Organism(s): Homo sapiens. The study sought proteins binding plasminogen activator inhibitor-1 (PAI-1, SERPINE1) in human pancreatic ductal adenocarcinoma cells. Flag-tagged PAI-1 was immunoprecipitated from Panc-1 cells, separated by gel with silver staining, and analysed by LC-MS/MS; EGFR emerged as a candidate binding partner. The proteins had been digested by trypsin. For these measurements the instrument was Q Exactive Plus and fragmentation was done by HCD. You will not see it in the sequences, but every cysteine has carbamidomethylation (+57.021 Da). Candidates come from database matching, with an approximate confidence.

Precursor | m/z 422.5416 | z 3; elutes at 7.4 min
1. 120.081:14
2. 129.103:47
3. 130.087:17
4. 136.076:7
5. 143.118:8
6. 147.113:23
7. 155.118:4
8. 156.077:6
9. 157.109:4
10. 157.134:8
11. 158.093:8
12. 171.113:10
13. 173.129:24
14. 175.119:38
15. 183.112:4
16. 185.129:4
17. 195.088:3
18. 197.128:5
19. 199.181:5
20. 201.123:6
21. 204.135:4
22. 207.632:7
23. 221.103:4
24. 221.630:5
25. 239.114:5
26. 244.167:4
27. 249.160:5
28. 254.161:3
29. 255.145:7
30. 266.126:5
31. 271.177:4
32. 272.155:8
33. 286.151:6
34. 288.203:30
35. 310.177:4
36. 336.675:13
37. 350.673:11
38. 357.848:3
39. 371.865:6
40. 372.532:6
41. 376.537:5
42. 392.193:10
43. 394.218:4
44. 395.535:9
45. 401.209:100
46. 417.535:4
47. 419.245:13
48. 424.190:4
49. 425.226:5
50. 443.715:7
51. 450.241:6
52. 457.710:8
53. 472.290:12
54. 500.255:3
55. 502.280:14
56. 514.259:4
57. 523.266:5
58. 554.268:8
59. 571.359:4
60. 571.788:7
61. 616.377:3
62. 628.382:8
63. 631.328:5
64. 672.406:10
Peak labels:
mz,ion
157.109,b2++
158.093,y1-NH3
175.119,y1
221.630,b3++
271.177,y2-NH3
286.151,b4++
288.203,y2
350.673,b5++
401.209,prec-CH4SO+++
419.245,y3
424.190,b6++
425.226,b3-NH3
502.280,y4-CH4SO
554.268,b4-NH3
631.328,y5-CH4SO
Call: RREEEM[Oxidation]MIR
Confidence: 0.99
Elemental formula: C49H88N18O17S2
Theoretical neutral mass: 1264.6016 Da
Precursor error: +1.1 ppm
Share of listed intensity explained: 40%
Bonds covered: 7 of 8
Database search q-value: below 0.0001
From protein: Splicing factor, proline- and glutamine-rich (SFPQ, P23246)
Position in protein: 573-581